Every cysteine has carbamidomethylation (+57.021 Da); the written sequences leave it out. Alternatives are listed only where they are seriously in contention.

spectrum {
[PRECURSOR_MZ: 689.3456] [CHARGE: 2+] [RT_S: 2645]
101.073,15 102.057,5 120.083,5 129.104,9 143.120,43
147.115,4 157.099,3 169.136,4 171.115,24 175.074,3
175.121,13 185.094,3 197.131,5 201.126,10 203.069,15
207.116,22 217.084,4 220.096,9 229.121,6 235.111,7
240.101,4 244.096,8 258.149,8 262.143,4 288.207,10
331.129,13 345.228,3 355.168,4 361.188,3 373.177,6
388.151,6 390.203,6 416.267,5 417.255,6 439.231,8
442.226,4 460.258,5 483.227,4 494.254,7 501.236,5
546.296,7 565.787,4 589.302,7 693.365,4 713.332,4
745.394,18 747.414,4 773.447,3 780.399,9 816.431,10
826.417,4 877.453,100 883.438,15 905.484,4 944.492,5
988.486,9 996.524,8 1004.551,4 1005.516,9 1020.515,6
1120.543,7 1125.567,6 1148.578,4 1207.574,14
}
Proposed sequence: GISDQPSFEEIR
Reliability: near certain, 99%
Modifications: none
Chemical formula: C59H92N16O22
Precursor mass error: +14.1 ppm
Intensity explained: 69%
Cleavages seen: 10 of 11
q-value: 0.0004
Protein match: ATP synthase gamma chain (atpG, A0AAW9JUX2)
Position in protein: 156-167
Taxon: Carnobacterium maltaromaticum
Residues the ladder does not order: G1-I2
Fragment assignments: Q immonium at 101.073; E immonium at 102.057; F immonium at 120.083; a2 at 143.120; internal PS-28 at 157.099; b2 at 171.115; internal SD-28 at 175.074; y1 at 175.121; internal PS at 185.094; internal IS at 201.126; internal SD at 203.069; internal SF-28 at 207.116; internal SF at 235.111; internal DQ at 244.096; b3 at 258.149; y2 at 288.207; internal SDQ at 331.129; b4-18 at 355.168; b4 at 373.177; y3 at 417.255; y7(2+) at 439.231; b5-18 at 483.227; y8-18(2+) at 494.254; b5 at 501.236; y4 at 546.296; y5 at 693.365; y6 at 780.399; y7 at 877.453; y8-17 at 988.486; y8 at 1005.516; y9 at 1120.543; y10 at 1207.574

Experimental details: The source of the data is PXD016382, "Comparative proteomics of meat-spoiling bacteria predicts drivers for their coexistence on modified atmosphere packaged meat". Sample details: material: bacterial cells; medium: meat simulation medium; time: exponential growth phase. The protein sample was treated with trypsin for digestion. The instrument was Q Exactive HF-X, and the fragmentation method was HCD.